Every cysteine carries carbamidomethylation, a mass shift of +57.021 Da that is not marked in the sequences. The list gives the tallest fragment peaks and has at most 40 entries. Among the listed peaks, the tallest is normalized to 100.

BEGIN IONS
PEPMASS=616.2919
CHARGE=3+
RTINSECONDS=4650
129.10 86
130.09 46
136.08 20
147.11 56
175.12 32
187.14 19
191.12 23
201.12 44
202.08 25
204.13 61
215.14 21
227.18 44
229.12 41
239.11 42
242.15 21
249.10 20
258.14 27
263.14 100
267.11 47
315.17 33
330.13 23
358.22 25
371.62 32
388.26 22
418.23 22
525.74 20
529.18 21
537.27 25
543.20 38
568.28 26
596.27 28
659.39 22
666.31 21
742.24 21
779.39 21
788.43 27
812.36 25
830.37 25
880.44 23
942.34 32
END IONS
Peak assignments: y1 at 147.11, y2 at 204.13, y5 at 537.27, y6 at 666.31, y7 at 779.39, y8 at 880.44, b2 at 267.11, b5 at 596.27, b7 at 830.37, y1-H2O at 129.10, y1-NH3 at 130.09, y3-H2O at 315.17, b2-H2O at 249.10, b7-H2O at 812.36, b9-H2O 2+ at 525.74, a2 at 239.11, a5 at 568.28
Assignment: HEDTLFSHTLEGFEGK - 0.99
Elemental formula: C82H119N21O28 | Theoretical neutral mass: 1845.8533 Da | Matched intensity: 46% | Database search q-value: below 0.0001 | Neutral mass: 1845.854 Da | Residues whose order the peaks leave open: H1-E2, D3-L5, F6-S7, G12-E14

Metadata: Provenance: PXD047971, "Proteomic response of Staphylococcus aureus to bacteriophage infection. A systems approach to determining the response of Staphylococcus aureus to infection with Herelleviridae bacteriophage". The biological material was derived from Staphylococcus aureus. Conditions of this sample: strain: SA191REV (sequence type 239); material: cells; medium: LB. Protein cleavage by trypsin. Run on Q Exactive HF.